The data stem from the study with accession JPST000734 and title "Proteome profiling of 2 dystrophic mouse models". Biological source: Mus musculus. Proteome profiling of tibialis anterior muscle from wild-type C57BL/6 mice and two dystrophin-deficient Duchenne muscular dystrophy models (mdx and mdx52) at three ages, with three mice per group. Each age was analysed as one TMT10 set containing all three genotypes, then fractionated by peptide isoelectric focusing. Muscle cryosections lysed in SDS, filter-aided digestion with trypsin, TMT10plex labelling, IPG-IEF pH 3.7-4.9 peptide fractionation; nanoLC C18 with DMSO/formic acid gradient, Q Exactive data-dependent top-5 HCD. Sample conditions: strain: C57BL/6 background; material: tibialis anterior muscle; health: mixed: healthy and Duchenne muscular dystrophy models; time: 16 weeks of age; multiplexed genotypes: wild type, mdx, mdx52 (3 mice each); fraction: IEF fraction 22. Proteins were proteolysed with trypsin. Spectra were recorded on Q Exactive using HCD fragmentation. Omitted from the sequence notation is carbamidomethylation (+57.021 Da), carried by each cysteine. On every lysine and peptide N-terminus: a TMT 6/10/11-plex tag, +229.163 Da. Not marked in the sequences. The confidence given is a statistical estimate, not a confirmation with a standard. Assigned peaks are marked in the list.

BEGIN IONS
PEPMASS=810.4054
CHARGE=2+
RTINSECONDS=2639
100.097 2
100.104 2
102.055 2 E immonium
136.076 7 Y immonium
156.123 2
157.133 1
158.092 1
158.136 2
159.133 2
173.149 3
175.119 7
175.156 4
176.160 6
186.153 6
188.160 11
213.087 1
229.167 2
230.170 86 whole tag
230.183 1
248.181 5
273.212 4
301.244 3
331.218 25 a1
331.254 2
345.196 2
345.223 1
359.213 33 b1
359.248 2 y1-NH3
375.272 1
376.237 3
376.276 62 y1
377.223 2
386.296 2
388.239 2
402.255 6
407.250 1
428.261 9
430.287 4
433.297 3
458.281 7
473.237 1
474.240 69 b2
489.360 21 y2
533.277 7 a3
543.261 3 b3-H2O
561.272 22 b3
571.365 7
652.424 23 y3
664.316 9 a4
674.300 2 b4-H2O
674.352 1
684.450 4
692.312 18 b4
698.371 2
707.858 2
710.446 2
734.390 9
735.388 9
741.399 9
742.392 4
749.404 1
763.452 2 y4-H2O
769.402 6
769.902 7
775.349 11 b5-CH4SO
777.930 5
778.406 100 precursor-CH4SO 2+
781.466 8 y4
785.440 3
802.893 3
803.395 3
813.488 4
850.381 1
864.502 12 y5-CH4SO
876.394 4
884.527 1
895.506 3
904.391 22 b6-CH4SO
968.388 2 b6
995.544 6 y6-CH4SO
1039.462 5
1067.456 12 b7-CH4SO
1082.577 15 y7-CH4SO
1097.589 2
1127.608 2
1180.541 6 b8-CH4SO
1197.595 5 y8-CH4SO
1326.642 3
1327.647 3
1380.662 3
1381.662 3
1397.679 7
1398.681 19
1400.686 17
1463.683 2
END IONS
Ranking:
* EDSMM[Oxidation]EYLK, 99%
Modified residues: oxidation on M5
Precursor error: -1.6 ppm
Explained intensity: 69%
Backbone bonds with an ion: 8 of 8
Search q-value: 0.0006
Protein match: Radixin (Rdx, P26043)
Taxon: Mus musculus
Residues the ladder does not order: none